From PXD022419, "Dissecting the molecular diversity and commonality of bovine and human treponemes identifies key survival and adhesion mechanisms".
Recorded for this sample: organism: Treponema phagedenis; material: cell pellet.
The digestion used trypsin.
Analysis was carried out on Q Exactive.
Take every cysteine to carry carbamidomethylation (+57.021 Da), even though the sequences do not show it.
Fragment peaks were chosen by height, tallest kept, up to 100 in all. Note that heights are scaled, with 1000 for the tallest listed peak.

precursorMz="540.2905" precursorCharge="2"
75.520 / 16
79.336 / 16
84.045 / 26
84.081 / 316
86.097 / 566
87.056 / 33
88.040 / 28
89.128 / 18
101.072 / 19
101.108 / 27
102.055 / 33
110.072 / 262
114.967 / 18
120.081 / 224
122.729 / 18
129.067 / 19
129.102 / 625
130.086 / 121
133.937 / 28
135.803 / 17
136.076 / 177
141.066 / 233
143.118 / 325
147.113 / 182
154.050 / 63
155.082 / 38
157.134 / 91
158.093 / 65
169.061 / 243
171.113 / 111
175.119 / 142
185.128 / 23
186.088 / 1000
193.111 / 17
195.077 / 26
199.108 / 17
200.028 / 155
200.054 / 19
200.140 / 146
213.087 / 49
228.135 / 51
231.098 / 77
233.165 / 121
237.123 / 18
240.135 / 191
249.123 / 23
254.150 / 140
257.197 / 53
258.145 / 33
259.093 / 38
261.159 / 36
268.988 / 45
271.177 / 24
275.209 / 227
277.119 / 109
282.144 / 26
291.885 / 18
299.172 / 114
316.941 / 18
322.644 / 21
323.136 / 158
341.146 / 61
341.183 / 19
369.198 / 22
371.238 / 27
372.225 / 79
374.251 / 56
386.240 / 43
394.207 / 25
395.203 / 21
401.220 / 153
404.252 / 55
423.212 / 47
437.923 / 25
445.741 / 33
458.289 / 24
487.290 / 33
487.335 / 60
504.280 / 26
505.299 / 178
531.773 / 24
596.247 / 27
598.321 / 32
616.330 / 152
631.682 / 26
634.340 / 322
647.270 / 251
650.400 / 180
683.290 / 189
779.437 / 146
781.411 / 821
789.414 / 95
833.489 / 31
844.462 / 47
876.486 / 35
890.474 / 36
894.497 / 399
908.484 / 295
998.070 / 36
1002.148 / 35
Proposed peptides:
  ANLFETEKK - secure, 99%
Elemental formula: C48H78N12O16 | Error: +0.5 ppm | Backbone bonds with an ion: 7 of 8 | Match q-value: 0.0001 | Protein match: Cytidylyltransferase (FUT82_00120, A0A0B7GWJ9) | Precursor neutral mass: 1078.566 Da
Fragment annotation:
  186.088 b_2
  781.411 y_6
  129.102 y_1-H2O
  86.097 imm L/I
  894.497 y_7
  634.340 y_5
  84.081 imm K-NH3
  169.061 b_2-NH3
  275.209 y_2
  120.081 imm F
  240.135 int EK-H2O
  147.113 y_1
  505.299 y_4
  616.330 y_5-H2O
  200.140 int NL-CO
  233.165 int LF-CO
  130.086 y_1-NH3
  299.172 b_3
  277.119 int FE
  231.098 int ET
  158.093 a_2
  404.252 y_3
  257.197 y_2-H2O
  228.135 int NL
  213.087 int ET-H2O
  386.240 y_3-H2O
  261.159 int LF
  876.486 y_7-H2O
  487.290 y_4-H2O
  102.055 imm E
  258.145 int EK
  87.056 imm N
  101.108 imm K
  84.045 imm E-H2O
  282.144 b_3-NH3
  271.177 a_3
  531.773 prec-NH3(2+)
  249.123 int FE-CO